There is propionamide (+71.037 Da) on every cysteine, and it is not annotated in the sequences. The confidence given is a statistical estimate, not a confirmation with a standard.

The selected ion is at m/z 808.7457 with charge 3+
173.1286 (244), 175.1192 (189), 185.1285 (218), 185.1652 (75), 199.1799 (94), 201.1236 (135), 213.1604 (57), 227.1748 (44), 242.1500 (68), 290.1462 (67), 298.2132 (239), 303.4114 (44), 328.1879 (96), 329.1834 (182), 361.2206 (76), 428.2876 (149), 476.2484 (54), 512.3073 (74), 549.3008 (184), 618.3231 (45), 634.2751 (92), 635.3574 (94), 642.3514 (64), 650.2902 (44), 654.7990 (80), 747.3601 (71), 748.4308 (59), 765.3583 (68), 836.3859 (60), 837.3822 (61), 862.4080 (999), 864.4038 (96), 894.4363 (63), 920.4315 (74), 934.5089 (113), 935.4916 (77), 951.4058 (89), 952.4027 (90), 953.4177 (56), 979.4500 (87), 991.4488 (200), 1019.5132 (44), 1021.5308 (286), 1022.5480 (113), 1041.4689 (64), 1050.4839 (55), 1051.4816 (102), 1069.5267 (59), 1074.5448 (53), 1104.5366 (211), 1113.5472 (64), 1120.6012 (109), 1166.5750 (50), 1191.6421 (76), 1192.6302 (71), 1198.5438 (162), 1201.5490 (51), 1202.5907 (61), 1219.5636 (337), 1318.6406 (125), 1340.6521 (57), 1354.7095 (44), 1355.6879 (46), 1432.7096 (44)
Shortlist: {"LLGYNEKPINLQM[Oxidation]FIGTADDR": "good"}
PTMs: oxidation on M13
Elemental formula: C107H170N28O34S
Theoretical neutral mass: 2423.2155 Da
Error: -0.1 ppm
Intensity explained: 9%
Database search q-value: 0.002
Precursor neutral mass: 2423.215 Da
Labelled peaks:
* 175.1192 = y1
* 290.1462 = y2
* 634.2751 = y6
* 747.3601 = y7
* 894.4363 = y8
* 1041.4689 = y9
* 227.1748 = b2
* 199.1799 = a2
Another precursor seems to contribute: GTIQELGQNQYAVSGEIFVVDR/3 at m/z 808.41, with y6 748.4308, y9 1021.5308, b10 1069.5267, y10 1120.6012, y11 1191.6421, y12 1354.7095

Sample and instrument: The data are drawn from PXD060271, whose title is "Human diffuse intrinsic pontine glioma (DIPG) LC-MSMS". The specimen is from Homo sapiens. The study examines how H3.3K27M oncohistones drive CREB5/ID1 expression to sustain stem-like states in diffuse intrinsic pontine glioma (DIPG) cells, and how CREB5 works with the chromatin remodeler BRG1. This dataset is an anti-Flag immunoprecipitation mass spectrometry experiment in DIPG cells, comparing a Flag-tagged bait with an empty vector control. Cleavage enzyme: trypsin. Instrument = Q Exactive HF; fragmentation = HCD.